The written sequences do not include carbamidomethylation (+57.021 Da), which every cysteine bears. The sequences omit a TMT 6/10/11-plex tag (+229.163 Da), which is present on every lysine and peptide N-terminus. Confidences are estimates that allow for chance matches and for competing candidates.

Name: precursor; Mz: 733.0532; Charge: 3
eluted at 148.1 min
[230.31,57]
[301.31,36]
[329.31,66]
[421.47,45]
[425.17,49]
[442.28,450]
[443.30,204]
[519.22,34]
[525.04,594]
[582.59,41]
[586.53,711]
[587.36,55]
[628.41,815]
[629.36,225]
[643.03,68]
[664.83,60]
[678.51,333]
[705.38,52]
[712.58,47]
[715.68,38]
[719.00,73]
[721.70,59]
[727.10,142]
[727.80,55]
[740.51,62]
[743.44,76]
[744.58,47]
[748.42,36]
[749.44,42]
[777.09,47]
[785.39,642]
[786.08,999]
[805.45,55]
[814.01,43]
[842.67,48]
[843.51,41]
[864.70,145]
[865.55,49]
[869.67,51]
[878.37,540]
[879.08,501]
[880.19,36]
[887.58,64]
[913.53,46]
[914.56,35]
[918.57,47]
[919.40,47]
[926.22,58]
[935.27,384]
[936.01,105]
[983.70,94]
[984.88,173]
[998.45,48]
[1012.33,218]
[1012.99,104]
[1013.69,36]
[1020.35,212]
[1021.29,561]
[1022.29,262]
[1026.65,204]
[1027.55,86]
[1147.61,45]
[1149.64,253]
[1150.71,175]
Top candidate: VNPTVFFDIAVDGEPLGR, carrying a sodium ion in place of a proton (+21.982 Da) at an undetermined site (strong)
Source protein: Peptidyl-prolyl cis-trans isomerase A (PPIA, P62937)
Residues: 2-19
Measured neutral mass: 2196.138 Da
Peak annotations: 301.31 a1 | 329.31 b1 | 442.28 y4 | 582.59 y11^2 | 586.53 b8^2 | 628.41 y6 | 629.36 y6 M+1 | 643.03 b9^2 | 678.51 b10^2 | 727.10 prec-H2O^3 | 740.51 b5 | 743.44 y7 | 744.58 y7 M+1 | 785.39 b12^2 | 814.01 b13^2 | 842.67 y8 | 878.37 y16^2 or b14^2 | 887.58 b6 | 913.53 y9 | 935.27 y17^2 | 983.70 b16^2 | 1012.33 b17^2 | 1026.65 y10 | 1027.55 y10 M+1

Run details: The origin of the sample is Homo sapiens. The peptides result from digestion with trypsin. Run on Orbitrap Fusion Lumos, fragmented with CID. Fragment masses are of low resolution, good to about 0.5 m/z.